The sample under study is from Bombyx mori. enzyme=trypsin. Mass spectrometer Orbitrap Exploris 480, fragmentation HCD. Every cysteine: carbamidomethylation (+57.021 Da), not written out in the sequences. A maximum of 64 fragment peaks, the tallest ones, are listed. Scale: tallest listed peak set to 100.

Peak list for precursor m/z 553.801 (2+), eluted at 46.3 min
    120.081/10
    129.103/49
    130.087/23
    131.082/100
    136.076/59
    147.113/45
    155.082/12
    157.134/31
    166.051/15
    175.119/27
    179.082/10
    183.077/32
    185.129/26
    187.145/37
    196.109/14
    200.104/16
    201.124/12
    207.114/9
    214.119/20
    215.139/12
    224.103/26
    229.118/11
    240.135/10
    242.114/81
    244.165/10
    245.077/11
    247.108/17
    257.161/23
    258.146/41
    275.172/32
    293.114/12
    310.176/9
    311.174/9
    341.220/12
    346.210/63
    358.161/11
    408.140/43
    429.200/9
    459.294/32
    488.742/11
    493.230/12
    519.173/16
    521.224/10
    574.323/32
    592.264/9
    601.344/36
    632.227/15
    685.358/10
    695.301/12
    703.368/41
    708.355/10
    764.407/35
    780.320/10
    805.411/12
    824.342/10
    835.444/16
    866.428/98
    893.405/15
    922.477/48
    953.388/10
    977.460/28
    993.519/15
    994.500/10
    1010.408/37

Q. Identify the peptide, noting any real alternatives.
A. LASAYGQLQR 99%

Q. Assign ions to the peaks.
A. Imm-Y 136.076; y8+ 922.477; y5+ 601.344; y6+ 764.407; a2+ 157.134; y1+ 175.119; b2+ 185.129; y7+ 835.444; y9+ 993.519; y9-NH3++ 488.742; a3+ 244.165

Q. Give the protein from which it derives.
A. CHK kinase-like domain-containing protein (A0A8R2M3F3), residues 78 to 87; the same sequence is also encoded elsewhere (other genes: 1).

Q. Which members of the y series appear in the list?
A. y1, y5, y6, y7, y8 and y9.

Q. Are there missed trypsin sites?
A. No.